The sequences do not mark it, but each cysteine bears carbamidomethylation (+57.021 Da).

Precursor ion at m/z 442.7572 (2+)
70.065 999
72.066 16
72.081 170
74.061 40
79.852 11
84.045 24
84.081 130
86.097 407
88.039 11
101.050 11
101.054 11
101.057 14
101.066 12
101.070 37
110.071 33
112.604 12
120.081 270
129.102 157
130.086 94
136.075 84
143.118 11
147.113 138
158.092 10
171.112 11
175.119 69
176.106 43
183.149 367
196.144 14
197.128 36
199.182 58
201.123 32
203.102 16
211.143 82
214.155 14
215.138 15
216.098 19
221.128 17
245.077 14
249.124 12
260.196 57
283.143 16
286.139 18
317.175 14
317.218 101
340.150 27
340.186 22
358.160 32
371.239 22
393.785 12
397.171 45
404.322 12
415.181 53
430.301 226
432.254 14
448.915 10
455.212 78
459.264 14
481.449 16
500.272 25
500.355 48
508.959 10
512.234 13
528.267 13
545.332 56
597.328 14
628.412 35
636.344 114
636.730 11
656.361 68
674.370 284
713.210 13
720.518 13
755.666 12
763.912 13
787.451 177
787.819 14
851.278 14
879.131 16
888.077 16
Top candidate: PIEDLGLK (confident, 99%)
PTMs: none
Elemental formula: C40H69N9O13
Theoretical neutral mass: 883.5015 Da
Share of listed intensity explained: 69%
Bond coverage: 7 of 7
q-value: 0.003
Termini: one end was not made by the enzyme
Order not shown by the fragments: none
Peak identities: 70.065 imm(P), 86.097 imm(L/I), 183.149 a2, 674.370 y6, 430.301 y4, 787.451 y7, 129.102 y1-H2O, 147.113 y1, 84.081 imm(K-NH3), 317.218 y3, 130.086 y1-NH3, 211.143 b2, 455.212 b4, 656.361 y6-H2O, 260.196 y2, 545.332 y5, 415.181 internal EDLG, 358.160 internal IED, 340.150 internal IED-H2O, 84.045 imm(E-H2O), 340.186 b3, 286.139 internal DLG, 245.077 internal ED, 171.112 internal LG, 143.118 internal LG-CO, 88.039 imm(D)

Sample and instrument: The biological source of the sample is Schistosoma mansoni. The sample was digested using trypsin. The spectra were recorded on Q Exactive HF.